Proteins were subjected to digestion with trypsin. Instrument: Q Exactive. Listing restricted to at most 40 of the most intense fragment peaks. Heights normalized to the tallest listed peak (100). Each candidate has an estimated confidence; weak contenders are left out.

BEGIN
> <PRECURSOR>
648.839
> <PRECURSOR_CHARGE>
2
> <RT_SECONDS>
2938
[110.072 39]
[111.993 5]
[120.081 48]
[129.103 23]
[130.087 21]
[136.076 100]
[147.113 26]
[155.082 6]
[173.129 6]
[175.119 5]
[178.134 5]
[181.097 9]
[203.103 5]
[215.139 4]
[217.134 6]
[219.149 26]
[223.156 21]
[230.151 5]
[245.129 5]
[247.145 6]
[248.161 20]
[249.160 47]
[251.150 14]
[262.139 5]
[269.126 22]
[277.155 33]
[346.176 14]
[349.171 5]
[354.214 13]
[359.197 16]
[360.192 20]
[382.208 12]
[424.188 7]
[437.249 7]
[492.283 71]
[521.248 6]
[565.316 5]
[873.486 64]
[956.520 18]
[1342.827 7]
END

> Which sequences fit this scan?
1) YLM[Oxidation]PGNLPFTK | 99%

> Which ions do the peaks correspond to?
immonium F 120.081, y1-H2O 129.103, y1-NH3 130.087, immonium Y 136.076, y1 147.113, PG internal 155.082, PF-CO internal 217.134, y2-H2O 230.151, PF internal 245.129, y2 248.161, a2 249.160, PGN internal 269.126, b2 277.155, PFT internal 346.176, b3-CH4SO 360.192, PGNL internal 382.208, b3 424.188, y8^2 437.249, y4 492.283, b4 521.248, y8 873.486, y9-CH4SO 956.520

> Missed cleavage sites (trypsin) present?
Missed sites: 0.

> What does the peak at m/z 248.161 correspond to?
Peak m/z 248.161 -> y2: the last 2 residues (TK), charge 1+.

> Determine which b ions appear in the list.
b2, b3 and b4.

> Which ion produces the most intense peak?
The ion at m/z 136.076 is immonium Y, corresponding to the immonium ion of tyrosine.